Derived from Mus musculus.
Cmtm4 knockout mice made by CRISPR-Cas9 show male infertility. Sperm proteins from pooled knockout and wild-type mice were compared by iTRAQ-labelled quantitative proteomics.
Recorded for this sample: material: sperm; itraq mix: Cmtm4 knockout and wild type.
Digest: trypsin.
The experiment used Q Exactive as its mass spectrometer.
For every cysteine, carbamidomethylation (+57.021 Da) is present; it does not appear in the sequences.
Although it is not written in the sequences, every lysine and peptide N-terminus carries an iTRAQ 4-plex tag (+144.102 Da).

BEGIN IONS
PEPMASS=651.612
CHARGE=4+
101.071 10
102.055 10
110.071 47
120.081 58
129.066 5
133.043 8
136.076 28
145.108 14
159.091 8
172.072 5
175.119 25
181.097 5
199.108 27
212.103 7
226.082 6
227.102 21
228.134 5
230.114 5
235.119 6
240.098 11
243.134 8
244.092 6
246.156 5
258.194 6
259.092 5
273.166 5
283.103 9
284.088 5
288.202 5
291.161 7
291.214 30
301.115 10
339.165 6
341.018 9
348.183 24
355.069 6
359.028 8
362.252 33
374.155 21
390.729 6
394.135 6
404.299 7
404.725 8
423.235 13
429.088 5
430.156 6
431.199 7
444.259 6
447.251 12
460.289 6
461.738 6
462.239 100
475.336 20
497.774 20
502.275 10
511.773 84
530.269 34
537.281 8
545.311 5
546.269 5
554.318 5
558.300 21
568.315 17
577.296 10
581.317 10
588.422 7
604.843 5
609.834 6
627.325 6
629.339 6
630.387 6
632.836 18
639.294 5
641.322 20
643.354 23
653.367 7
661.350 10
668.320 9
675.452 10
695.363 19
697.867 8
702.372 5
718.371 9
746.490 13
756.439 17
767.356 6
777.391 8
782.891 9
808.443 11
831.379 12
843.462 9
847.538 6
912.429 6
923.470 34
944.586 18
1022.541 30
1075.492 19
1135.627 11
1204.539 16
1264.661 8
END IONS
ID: DGNVLLHEMQIQHPTASLIAK
Reliability: possible, 50%
Other possibilities: DGNVLLHEMQIQHPTASIIAK (possible, 50%)
Observed mass: 2602.419 Da
Fragment assignments (top candidate):
101.071,imm Q
102.055,imm E
110.071,imm H
145.108,whole tag
291.214,y1+
362.252,y2+
431.199,b3+
447.251,b7++
475.336,y3+
502.275,a4+
511.773,b8++
530.269,b4+
577.296,b9++
588.422,y4+
641.322,b10++
643.354,b5+
675.452,y5+
697.867,b11++
746.490,y6+
756.439,b6+
847.538,y7+
944.586,y8+
1022.541,b8+
1135.627,y19-NH3++